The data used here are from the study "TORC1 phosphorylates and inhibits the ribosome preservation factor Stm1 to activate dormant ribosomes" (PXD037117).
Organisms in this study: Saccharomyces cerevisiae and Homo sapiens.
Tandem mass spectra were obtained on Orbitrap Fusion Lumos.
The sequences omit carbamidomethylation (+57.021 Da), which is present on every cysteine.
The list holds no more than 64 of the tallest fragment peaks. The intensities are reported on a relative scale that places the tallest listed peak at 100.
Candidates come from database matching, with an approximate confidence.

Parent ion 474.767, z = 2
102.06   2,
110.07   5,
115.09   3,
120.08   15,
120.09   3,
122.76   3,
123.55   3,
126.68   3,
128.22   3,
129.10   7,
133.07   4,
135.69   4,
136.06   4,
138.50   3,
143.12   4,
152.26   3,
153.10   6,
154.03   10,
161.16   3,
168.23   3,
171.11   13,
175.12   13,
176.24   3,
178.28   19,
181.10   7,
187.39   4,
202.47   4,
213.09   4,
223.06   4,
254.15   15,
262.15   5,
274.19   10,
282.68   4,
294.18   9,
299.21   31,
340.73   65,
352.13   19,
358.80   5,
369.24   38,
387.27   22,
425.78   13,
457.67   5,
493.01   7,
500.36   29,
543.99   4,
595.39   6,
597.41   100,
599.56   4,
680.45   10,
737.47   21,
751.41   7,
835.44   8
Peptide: LGT[+79.9663]PLLVR [confident]
PTMs: phosphorylation on T3
Monoisotopic mass: 947.5205 Da
Matched intensity: 70%
Bond coverage: 7 of 7
Precursor neutral mass: 947.519 Da
Residues whose order the peaks leave open: none
Assignments: 143.12 is a2, 153.10 is b2-H2O, 171.11 is b2, 175.12 is y1, 254.15 is b3-H3PO4, 274.19 is y2, 299.21 is y5 2+, 340.73 is y6-H3PO4 2+, 352.13 is b3, 369.24 is y7-H3PO4 2+, 387.27 is y3, 425.78 is precursor-H3PO4 2+, 500.36 is y4, 597.41 is y5, 680.45 is y6-H3PO4, 737.47 is y7-H3PO4, 835.44 is y7